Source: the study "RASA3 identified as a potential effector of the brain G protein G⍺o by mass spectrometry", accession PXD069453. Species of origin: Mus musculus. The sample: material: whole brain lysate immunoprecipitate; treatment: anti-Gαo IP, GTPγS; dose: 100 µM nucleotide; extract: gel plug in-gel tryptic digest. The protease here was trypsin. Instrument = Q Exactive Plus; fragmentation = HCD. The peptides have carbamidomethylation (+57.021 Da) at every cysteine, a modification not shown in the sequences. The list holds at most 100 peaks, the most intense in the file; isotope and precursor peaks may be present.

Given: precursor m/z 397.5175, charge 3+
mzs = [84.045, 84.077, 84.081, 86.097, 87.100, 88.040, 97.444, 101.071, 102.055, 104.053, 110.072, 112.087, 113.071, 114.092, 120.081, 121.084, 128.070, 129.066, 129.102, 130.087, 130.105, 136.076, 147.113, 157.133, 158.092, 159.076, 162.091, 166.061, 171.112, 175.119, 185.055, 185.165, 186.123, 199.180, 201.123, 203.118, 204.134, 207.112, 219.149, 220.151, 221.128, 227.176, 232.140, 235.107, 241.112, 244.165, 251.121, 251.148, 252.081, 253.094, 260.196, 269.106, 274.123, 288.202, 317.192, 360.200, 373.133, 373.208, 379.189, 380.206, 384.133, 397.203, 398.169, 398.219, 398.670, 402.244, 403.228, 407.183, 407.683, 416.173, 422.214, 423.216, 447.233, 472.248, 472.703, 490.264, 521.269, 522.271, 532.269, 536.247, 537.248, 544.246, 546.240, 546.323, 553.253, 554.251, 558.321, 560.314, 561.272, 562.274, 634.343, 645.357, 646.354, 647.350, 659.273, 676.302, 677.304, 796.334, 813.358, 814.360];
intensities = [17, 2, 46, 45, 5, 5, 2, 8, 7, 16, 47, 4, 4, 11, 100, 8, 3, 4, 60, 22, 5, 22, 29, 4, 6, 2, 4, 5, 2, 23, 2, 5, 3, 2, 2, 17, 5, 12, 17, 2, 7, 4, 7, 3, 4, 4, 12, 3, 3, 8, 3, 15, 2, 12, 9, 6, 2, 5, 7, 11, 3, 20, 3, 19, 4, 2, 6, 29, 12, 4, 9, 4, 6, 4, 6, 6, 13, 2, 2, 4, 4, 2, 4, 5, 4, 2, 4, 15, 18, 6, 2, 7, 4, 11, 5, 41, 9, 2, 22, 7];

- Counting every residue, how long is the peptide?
  10 residues long.

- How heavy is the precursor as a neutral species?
  1189.531 Da, where the mass equals 3 times (m/z − 1.00728).

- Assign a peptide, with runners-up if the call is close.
  * VFMHDNSQGR | 0.99

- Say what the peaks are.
  175.119 (y1+); 232.140 (y2+); 360.200 (y3+); 447.233 (y4+); 561.272 (y5+); 676.302 (y6+); 813.358 (y7+); 407.183 (y7++); 472.703 (y8++); 546.240 (y9++); 416.173 (b7++); 158.092 (y1-NH3+); 544.246 (y5-NH3+); 659.273 (y6-NH3+); 796.334 (y7-NH3+); 219.149 (a2+); 384.133 (int MHD); 84.045 (imm Q-NH3); 88.040 (imm D); 101.071 (imm Q); 104.053 (imm M); 110.072 (imm H); 112.087 (imm R-NH3); 120.081 (imm F); 121.084 (imm F isotope); 220.151 (a2+ isotope); 407.683 (y7++ isotope); 562.274 (y5+ isotope); 677.304 (y6+ isotope); 814.360 (y7+ isotope)

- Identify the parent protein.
  Serine/threonine-protein kinase mTOR (Mtor, Q9JLN9), residues 1081 to 1090.

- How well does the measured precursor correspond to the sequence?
  With a calculated m/z of 397.5172, the error comes to +0.7 ppm.

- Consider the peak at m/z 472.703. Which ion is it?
  m/z 472.703 is due to y8++, that is, the last 8 residues (MHDNSQGR), charge 2+.

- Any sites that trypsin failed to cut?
  Zero.